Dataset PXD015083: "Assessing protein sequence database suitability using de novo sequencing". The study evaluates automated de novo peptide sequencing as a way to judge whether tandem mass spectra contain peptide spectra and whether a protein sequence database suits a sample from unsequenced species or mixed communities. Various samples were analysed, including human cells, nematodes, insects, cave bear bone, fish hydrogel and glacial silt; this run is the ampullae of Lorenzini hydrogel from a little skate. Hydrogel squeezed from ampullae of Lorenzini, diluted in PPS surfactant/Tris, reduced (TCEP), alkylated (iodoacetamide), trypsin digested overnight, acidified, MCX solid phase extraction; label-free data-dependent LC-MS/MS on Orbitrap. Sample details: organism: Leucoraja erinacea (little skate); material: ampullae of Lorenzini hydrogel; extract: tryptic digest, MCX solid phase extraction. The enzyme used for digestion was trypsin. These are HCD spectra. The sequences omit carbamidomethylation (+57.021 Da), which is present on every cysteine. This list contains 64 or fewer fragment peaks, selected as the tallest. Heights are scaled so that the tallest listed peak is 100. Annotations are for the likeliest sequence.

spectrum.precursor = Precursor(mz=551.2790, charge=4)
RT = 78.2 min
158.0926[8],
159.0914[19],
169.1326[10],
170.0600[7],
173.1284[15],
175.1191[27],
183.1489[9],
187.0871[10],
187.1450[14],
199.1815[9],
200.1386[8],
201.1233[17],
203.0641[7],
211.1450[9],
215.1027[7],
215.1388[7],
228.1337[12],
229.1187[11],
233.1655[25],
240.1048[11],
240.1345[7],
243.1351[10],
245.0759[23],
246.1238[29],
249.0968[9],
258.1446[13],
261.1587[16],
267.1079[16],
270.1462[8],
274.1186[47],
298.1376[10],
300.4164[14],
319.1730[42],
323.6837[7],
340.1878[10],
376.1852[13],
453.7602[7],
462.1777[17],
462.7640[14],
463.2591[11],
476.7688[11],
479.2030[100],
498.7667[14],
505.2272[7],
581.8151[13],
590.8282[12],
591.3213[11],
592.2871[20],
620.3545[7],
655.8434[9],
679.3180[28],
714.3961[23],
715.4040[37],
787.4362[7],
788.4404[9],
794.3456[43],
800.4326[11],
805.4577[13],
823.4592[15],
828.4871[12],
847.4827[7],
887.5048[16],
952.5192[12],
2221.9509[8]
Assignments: 175.1191 (y1), 319.1730 (y3), 479.2030 (y4), 240.1048 (y4^2), 592.2871 (y5), 679.3180 (y6), 794.3456 (y7), 267.1079 (b2), 805.4577 (b7), 952.5192 (b8), 476.7688 (b8^2), 590.8282 (b10^2), 158.0926 (y1-17), 462.1777 (y4-17), 249.0968 (b2-18), 581.8151 (b10-18^2), 376.1852 (internal-FID), 505.2272 (internal-FIDE)
Candidates:
1) Q[Deamidated]HKPSIIFIDEVDSLCGSR (prob. 98%)
Chemical formula: C95H152N26O32S
Calculated monoisotopic mass: 2201.0787 Da
Mass error: +3.7 ppm
Explained intensity: 40%